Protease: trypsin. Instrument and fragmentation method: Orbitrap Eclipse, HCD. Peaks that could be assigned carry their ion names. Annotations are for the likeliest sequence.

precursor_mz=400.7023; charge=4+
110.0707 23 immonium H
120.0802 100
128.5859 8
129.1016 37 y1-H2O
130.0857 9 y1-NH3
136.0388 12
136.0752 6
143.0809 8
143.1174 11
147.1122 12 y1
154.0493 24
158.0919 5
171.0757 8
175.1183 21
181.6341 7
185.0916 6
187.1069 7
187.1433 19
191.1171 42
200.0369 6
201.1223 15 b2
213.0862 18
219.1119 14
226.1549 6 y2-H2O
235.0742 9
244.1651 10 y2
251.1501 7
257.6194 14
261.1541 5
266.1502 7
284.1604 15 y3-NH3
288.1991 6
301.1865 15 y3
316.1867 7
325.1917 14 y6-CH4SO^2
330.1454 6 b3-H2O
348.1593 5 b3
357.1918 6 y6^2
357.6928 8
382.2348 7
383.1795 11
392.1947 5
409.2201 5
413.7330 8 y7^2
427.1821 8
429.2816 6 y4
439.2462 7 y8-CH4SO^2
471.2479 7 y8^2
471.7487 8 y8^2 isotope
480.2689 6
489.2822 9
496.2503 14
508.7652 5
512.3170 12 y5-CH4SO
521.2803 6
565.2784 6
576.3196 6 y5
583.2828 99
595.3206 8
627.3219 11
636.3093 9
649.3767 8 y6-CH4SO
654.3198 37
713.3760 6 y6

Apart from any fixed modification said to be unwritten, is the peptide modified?
Yes. Mods: oxidation on M3 and oxidation on M10.

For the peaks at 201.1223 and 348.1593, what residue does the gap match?
Peak-to-peak difference 147.0370; matches methionine (M) with oxidation, residue mass 147.0354.

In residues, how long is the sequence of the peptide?
Residues: 14.

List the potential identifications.
* ISM(+15.99)PDVDLHM(+15.99)KGPK (secure)
Likely co-fragmented peptide: FASSFSR [z=2] - y1 (175.1183) | b2 (219.1119) | y3 (409.2201) | y4 (496.2503) | y5 (583.2828) | y6 (654.3198)